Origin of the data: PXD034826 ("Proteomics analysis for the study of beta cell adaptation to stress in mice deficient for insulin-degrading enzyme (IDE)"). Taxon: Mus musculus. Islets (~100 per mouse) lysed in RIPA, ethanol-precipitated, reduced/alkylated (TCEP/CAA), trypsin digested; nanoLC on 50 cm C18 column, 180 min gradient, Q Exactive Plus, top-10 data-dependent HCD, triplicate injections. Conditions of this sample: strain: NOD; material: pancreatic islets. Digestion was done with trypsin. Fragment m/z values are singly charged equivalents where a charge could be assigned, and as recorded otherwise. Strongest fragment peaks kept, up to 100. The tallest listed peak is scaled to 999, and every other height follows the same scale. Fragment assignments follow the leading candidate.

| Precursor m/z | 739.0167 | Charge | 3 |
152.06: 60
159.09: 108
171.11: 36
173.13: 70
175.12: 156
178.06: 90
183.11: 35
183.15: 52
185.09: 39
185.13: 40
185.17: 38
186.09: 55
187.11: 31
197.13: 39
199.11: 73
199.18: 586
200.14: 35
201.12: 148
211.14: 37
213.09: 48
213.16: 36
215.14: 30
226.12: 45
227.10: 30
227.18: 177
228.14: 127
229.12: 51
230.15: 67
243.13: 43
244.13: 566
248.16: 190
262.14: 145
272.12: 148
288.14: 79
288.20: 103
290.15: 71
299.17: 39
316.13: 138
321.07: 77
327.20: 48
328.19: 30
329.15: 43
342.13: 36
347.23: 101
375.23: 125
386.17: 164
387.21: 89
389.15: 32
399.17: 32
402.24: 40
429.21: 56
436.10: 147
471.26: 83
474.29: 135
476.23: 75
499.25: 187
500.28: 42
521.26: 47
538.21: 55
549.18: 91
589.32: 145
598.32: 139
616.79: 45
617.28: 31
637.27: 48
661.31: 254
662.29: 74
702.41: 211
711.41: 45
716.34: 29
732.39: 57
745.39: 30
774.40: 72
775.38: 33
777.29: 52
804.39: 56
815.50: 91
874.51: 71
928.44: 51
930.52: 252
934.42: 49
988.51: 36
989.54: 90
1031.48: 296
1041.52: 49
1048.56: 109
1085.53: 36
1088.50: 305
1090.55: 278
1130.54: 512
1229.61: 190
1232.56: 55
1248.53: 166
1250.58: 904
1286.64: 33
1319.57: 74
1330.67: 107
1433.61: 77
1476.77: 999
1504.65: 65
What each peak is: immonium W 159.09, y1 175.12, int. GGI 228.14, a2 244.13, b2 272.12, y2 290.15, int. LAN 299.17, int. VGGI 327.20, b3 329.15, b4 386.17, a5 471.26, y3 476.23, b5 499.25, b6 598.32, y5 661.31, b7 711.41, y6 774.40, y7 934.42, y8 1031.48, y9 1088.50, y10 1248.53, y11 1319.57, y12 1433.61, y13 1504.65
Best match: [Carbamidomethyl]-DVGGIVLANAC[Carbamidomethyl]GPC[Carbamidomethyl]IGQWDR 70%